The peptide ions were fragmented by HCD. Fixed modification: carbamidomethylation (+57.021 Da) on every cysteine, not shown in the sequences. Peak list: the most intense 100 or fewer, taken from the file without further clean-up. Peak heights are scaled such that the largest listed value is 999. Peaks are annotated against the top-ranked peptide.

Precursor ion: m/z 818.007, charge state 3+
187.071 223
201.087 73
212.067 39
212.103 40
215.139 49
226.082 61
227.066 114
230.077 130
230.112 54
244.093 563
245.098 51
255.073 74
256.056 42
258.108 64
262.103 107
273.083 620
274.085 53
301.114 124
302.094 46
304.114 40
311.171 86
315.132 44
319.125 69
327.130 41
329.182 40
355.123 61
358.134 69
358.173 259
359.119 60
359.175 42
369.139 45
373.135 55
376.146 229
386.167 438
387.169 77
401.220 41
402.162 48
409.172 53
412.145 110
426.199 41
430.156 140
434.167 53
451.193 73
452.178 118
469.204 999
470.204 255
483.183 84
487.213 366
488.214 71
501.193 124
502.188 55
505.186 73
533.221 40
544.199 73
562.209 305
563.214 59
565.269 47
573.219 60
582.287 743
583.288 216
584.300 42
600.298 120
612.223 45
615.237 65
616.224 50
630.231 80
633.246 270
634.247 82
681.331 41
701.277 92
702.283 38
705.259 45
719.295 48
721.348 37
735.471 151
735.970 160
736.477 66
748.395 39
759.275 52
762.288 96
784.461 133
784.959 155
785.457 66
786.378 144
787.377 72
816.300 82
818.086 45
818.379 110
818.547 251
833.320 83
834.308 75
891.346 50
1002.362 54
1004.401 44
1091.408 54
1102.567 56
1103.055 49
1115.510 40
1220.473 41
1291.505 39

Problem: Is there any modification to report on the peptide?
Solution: Yes, the peptide bears carbamylation on the N-terminus.

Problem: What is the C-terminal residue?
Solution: Asparagine, symbol N.

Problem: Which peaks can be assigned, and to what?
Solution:
187.071 → int. GE
201.087 → int. EA
212.103 → int. TQ-H2O
215.139 → int. LT
230.112 → int. TQ
244.093 → y2-H2O
245.098 → y2-H2O iso1
255.073 → b2-H2O
256.056 → b2-NH3
258.108 → int. EAG
262.103 → y2
273.083 → b2
274.085 → b2 iso1
301.114 → y3-H2O
302.094 → y3-NH3
304.114 → int. TSD
311.171 → int. NLT-H2O
315.132 → int. AGEG
319.125 → y3
329.182 → int. NLT
358.134 → y4-H2O
358.173 → a3
359.119 → y4-NH3
359.175 → a3 iso1
369.139 → b3-NH3
373.135 → int. GDEA
376.146 → y4
386.167 → b3
387.169 → b3 iso1
401.220 → int. TLW
402.162 → int. DTQG
430.156 → int. QGDE
469.204 → b4-H2O
470.204 → b4-H2O iso1
487.213 → b4
488.214 → b4 iso1
505.186 → y5
544.199 → y6-H2O
562.209 → y6
563.214 → y6 iso1
582.287 → b5-H2O
583.288 → b5-H2O iso1
600.298 → b5
615.237 → y7-H2O
616.224 → y7-NH3
633.246 → y7
634.247 → y7 iso1
762.288 → y8
786.378 → b6
787.377 → b6 iso1
816.300 → y9-NH3
833.320 → y9

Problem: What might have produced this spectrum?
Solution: {"(carb)-DNLTLWTSDTQGDEAEAGEGGEN": 0.99}

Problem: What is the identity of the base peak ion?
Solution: It is b4-H2O at m/z 469.204: the first 4 residues (DNLT), charge 1+ after loss of water.

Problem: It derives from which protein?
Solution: 14-3-3 protein zeta/delta (YWHAZ, P63104), residues 223 to 245.